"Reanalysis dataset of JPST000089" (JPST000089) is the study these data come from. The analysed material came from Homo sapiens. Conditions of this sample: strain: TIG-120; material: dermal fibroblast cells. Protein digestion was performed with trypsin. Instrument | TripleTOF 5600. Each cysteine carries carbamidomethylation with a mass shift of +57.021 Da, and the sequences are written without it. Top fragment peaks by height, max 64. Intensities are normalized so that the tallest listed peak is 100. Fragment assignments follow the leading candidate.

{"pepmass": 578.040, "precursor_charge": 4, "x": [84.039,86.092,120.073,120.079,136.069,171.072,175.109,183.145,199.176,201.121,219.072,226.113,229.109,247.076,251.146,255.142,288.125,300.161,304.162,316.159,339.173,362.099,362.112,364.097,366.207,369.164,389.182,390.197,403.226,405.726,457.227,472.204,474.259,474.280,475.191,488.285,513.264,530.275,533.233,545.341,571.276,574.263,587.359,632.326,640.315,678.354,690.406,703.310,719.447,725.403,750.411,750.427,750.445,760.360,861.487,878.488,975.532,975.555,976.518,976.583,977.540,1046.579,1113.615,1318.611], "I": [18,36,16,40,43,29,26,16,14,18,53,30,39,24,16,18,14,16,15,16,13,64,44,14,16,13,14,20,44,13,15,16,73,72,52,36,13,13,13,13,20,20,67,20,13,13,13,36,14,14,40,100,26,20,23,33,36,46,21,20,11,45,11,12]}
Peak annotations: 304.162 y2 +ER, 403.226 y3 +V, 474.259 y4 +A, 587.359 y5 +L, 750.411 y6 +Y, 878.488 y7 +Q, 975.532 y8 +P, 488.285 y8²⁺, 1046.579 y9 +A, 247.076 b2 +DM, 362.099 b3 +D, 475.191 b4 +L, 574.263 b5 +V, 703.310 b6 +E, 457.227 y4-NH3, 861.487 y7-NH3, 219.072 a2, 300.161 int AVE, 389.182 int PQY, 472.204 int EVNE, 120.079 Imm-F
Matches:
- DMDLVEVNEAFAPQYLAVER - very strong
Modified residues: none
Theoretical neutral mass: 2308.1045 Da
Explained intensity: 44%
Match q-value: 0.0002
Protein match: 3-ketoacyl-CoA thiolase, mitochondrial (ACAA2, P42765)
Residues: 313-332
Observed mass: 2308.131 Da
Order taken from the database: D1-M2, V7-F11, E19-R20